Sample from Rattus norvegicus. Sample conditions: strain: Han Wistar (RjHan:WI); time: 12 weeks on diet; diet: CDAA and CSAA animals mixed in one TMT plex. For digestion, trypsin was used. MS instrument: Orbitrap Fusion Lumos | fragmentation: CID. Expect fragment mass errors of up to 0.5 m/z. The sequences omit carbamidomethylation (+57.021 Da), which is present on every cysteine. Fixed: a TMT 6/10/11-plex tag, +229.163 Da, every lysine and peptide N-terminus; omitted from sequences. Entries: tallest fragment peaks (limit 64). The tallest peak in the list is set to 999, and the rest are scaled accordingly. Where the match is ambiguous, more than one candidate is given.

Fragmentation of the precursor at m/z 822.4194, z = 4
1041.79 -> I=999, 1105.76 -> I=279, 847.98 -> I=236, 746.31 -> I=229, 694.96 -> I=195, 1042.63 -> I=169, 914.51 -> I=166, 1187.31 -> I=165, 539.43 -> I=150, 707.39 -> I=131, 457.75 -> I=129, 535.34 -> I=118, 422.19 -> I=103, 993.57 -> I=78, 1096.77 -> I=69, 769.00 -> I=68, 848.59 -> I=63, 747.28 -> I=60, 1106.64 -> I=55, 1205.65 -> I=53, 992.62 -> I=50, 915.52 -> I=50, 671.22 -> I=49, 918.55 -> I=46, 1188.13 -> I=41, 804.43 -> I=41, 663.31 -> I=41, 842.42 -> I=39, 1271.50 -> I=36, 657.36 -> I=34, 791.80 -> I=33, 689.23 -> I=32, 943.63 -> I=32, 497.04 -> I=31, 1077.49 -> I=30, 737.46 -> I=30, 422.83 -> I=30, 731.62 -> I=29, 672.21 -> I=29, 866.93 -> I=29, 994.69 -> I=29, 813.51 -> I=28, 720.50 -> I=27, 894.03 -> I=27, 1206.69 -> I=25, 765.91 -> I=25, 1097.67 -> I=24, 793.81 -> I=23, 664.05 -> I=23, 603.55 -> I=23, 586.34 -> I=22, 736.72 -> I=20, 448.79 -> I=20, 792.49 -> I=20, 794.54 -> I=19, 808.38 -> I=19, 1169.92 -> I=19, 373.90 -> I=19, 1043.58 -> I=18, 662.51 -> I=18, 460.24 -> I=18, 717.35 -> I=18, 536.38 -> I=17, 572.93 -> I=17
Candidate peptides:
  AYAPGGPAYQPVVEAFGTDILHQDGTINR - 90%
Mods: only the fixed ones
Formula: C145[13C]4H225N38[15N]O45
Monoisotopic mass: 3285.6621 Da
Share of listed intensity explained: 65%
Cleavages seen: 9 of 28
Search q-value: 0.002
Protein's organism: Rattus norvegicus
Neutral mass: 3285.648 Da
Order taken from the database: A1-A3, P4-G6, P11-V12, E14-F16, G17-R29
Interpreted peaks:
- 720.50: y13++
- 894.03: y16++
- 943.63: y17++
- 1041.79: y19++
- 694.96: y19+++
- 1105.76: y20++
- 1187.31: y21++
- 847.98: y23+++
- 535.34: b3
- 746.31: b6
- 422.19: b7++
- 914.51: b8
- 457.75: b8++
- 1077.49: b9
- 539.43: b9++
- 1205.65: b10
- 657.36: y6-H2O
- 536.38: b3 isotope
- 747.28: b6 isotope
- 1206.69: b10 isotope